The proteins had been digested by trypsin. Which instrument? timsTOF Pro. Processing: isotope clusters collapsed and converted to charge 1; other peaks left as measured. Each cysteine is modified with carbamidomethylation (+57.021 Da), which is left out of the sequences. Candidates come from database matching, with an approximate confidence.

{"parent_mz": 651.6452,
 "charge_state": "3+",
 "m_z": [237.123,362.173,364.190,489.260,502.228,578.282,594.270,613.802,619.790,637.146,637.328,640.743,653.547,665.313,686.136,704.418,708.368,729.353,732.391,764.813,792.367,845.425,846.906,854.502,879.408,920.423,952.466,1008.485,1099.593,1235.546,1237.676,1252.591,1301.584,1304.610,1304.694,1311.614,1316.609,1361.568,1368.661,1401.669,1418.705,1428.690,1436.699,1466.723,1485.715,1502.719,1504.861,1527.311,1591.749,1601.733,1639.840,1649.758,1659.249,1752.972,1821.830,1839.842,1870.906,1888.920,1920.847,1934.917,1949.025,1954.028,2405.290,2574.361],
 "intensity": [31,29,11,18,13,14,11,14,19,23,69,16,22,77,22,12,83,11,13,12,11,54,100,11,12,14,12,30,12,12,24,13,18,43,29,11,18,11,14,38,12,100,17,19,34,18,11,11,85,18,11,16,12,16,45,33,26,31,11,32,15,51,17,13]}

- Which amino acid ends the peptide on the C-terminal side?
  It is lysine (K).

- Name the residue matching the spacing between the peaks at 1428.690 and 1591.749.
  It works out to 163.059, which fits tyrosine (Y) (residue mass 163.063).

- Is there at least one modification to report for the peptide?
  Yes, the following: oxidation on M2.

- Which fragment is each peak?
  y6 = 637.328; y7 = 708.368; y8 = 845.425; y9 = 1008.485; y10^2+ = 578.282; y12^2+ = 665.313; y13 = 1428.690; y14 = 1591.749; y15^2+ = 846.906; y16 = 1839.842; y16^2+ = 920.423; b3 = 362.173; b11 = 1316.609; y5-17^2+ = 237.123; y12-18 = 1311.614; y16-18 = 1821.830; b11-64 = 1252.591

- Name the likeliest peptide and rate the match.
  IM(ox)TYVSSFYHAFSGAQK
Probability: 0.99

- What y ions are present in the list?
  y6, y7, y8, y9, y10, y12, y13, y14, y15 and y16.

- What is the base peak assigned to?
  m/z 846.906, ion y15^2+, the last 15 residues (TYVSSFYHAFSGAQK), charge 2+.